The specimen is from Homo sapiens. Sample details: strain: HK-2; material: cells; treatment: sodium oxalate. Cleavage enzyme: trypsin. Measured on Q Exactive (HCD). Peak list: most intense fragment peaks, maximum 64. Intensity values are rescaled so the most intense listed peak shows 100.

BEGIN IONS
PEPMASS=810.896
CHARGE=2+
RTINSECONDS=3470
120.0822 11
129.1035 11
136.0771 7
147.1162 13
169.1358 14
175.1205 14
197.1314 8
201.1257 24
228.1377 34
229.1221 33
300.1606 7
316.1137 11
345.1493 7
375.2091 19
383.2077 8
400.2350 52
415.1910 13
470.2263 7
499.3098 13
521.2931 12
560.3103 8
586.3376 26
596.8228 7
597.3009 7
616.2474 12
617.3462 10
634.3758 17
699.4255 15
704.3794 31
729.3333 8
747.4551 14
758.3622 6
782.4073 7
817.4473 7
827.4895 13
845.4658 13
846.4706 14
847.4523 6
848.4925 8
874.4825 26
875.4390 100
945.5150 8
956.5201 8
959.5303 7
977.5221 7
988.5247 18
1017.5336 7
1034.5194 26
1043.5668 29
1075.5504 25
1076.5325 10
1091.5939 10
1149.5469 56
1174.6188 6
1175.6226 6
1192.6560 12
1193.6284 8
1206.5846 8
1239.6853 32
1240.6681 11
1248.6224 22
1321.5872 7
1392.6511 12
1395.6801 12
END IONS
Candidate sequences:
1) VEADMSLPSMQGDLK	99%
Molecular formula: C67H113N17O25S2 | Explained intensity: 28% | Bonds covered: 8 of 14 | Protein match: Protein AHNAK2 (AHNAK2, Q8IVF2) | Protein's organism: Homo sapiens
Peak assignments: 147.1162 is y1; 560.3103 is y5; 875.4390 is y8; 988.5247 is y9; 1075.5504 is y10; 1206.5846 is y11; 1321.5872 is y12; 1392.6511 is y13; 229.1221 is b2; 300.1606 is b3; 415.1910 is b4; 129.1035 is y1-H2O; 201.1257 is a2; 616.2474 is int PSMQGD